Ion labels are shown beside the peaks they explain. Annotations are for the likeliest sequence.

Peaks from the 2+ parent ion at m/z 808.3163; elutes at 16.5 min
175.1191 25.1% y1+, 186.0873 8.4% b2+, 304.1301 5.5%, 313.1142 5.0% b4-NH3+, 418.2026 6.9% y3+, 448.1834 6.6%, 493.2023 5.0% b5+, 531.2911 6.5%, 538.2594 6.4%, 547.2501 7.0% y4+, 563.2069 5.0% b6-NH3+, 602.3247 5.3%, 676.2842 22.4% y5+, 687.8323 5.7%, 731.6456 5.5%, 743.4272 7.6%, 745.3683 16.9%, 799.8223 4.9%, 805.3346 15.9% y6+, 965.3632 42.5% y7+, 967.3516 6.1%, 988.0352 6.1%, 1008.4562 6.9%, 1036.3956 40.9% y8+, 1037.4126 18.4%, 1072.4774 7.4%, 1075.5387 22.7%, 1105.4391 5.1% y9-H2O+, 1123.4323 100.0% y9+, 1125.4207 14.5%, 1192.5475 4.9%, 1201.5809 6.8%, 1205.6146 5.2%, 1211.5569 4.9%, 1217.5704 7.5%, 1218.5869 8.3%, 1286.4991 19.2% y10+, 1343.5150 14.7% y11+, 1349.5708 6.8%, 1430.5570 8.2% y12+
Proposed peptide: ANSGYSAC[Carbamidomethyl]EEENER
Match probability: 0.99
Runners-up: none
Molecular formula: C62H94N20O29S; Theoretical neutral mass: 1614.6216 Da; Share of listed intensity explained: 63%; From protein: BET1 homolog (BET1, O15155); Taxon: Homo sapiens; Measured neutral mass: 1614.618 Da; Residues whose order the peaks leave open: A1-N2, N12-E13

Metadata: In terms of species, the sample is from Homo sapiens. Protein amino groups acetylated, ubiquitin removed by USP2 catalytic core, freed lysine amines chemically tagged; ubiquitinated peptides isolated by COFRADIC fractionation; LC-MS/MS on Q Exactive. Sample conditions: run type: fraction series; strain: Jurkat; material: cell lysate; extract: ubiquitinated peptides (COFRADIC enrichment); method: Q Exactive. For these spectra the fragmentation method was HCD.